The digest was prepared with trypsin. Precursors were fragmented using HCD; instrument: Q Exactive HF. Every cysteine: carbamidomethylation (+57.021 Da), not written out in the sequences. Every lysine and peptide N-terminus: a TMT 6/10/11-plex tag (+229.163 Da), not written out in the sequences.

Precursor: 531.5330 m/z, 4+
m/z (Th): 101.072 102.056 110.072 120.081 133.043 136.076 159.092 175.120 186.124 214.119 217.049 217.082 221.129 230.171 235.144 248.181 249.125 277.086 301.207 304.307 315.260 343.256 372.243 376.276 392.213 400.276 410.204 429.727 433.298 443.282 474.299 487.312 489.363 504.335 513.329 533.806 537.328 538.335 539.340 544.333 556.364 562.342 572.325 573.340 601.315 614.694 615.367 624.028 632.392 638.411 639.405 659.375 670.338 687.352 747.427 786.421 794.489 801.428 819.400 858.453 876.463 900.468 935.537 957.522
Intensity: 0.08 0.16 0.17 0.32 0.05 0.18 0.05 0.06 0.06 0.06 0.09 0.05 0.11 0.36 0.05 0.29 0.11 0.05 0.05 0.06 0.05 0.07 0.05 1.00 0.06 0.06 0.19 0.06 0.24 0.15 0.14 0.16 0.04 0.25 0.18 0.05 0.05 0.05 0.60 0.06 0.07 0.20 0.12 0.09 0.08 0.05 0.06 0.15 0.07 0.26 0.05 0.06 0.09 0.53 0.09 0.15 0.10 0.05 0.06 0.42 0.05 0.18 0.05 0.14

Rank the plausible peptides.
AAAEDVNVTFEDQQK
Probability correct: 0.99

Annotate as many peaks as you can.
mz,ion
376.276,y1
504.335,y2
632.392,y3
747.427,y4
876.463,y5
301.207,b1
372.243,b2
443.282,b3
572.325,b4
687.352,b5
786.421,b6
900.468,b7
487.312,y2-NH3
615.367,y3-NH3
858.453,y5-H2O
429.727,y5-H2O++
544.333,a4
186.124,VN-CO internal
214.119,VN internal
221.129,TF-CO internal
249.125,TF internal
101.072,Imm-Q
102.056,Imm-E
120.081,Imm-F
230.171,tag ion